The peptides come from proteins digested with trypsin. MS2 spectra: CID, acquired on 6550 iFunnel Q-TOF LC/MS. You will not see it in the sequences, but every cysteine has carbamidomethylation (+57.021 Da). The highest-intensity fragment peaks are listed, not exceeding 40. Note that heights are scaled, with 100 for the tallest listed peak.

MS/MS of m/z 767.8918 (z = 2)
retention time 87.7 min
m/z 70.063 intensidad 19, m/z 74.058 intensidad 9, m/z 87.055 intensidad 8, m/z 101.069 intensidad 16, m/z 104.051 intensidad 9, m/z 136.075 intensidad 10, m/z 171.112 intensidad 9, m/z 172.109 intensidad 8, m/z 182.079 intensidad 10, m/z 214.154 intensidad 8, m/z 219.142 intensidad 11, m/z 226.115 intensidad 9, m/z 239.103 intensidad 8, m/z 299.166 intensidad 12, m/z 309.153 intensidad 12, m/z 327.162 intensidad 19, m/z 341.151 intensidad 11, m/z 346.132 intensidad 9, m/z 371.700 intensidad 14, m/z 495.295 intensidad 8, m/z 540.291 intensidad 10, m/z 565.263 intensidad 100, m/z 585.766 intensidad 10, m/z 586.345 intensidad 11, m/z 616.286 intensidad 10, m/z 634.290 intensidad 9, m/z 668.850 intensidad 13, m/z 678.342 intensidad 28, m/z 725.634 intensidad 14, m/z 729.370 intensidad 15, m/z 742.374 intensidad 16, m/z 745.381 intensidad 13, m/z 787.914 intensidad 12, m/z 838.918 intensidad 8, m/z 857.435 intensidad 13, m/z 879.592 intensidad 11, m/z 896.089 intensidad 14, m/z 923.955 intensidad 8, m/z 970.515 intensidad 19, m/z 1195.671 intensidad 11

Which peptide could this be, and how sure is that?
1) VAQWMLQIPGATGY (confidence 99%)

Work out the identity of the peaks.
mz,ion
565.263,y6
678.342,y7
970.515,b8
327.162,int PGAT
70.063,imm(P)
101.069,imm(Q)
729.370,b6
857.435,b7
299.166,b3
182.079,y1
136.075,imm(Y)
616.286,b5
104.051,imm(M)
171.112,b2
239.103,y2

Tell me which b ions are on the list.
b2, b3, b5, b6, b7 and b8.

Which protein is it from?
Adenosine kinase (L484_013051, W9SI26, Morus notabilis), residues 70 to 83.

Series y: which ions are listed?
y1, y2, y6 and y7.

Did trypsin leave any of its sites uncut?
Zero.